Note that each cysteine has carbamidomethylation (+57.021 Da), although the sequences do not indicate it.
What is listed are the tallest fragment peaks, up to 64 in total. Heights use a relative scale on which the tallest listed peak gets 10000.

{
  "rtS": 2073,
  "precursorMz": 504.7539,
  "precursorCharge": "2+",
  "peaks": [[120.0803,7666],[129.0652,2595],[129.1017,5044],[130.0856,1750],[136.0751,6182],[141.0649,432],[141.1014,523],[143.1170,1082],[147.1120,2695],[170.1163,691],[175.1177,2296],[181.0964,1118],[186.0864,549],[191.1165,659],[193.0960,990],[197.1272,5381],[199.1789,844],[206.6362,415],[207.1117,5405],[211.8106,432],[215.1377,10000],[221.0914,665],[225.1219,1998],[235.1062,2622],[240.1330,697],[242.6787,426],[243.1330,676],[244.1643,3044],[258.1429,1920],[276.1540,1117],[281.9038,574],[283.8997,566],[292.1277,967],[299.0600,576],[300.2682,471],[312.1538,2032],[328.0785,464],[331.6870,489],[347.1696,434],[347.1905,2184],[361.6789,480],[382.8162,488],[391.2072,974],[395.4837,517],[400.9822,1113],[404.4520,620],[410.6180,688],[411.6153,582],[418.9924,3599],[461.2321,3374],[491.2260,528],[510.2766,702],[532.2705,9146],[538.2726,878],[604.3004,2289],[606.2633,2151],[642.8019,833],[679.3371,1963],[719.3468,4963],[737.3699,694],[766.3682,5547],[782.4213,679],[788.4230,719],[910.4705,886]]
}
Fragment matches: 147.11 = y1, 276.15 = y2, 347.19 = y3, 461.23 = y4, 532.27 = y5, 679.34 = y6, 766.37 = y7, 243.13 = b2, 129.10 = y1-H2O, 130.09 = y1-NH3, 258.14 = y2-H2O, 225.12 = b2-H2O, 312.15 = b3-H2O, 215.14 = a2, 186.09 = int(AN), 207.11 = int(SF-CO), 235.11 = int(SF), 120.08 = immonium F
Proposed sequence: EISFANAEK [99%]
Elemental formula: C44H69N11O16
Mass error: +0.9 ppm
Intensity explained: 53%
Cleavages seen: 7 of 8
Residues whose order the peaks leave open: E1-I2

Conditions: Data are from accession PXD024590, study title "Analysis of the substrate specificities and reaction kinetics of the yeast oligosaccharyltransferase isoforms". Sample organism: Saccharomyces cerevisiae. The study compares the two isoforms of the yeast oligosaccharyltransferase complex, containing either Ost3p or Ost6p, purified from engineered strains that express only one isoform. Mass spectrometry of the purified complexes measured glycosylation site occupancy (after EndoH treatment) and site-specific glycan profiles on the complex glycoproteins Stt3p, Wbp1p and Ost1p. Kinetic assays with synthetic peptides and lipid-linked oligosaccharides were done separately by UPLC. Immunopurified OST complexes (Ost4-1D4 tag) digested by FASP with trypsin; for site occupancy, peptides deglycosylated with EndoH; C18 ZipTip desalting; nanoLC C18 on Q Exactive, HCD data-dependent MS/MS (400–2000 m/z for occupancy, 800–2000 m/z for glycoprofiling). Conditions of this sample: strain: BY4742 derivative; material: purified oligosaccharyltransferase complex; genotype: OST3 complex only (ost6 deletion, OST3 overexpression, OST4-1D4 tag); extract: tryptic peptides, EndoH deglycosylated. The proteins were cleaved with trypsin. Acquired on Q Exactive with HCD.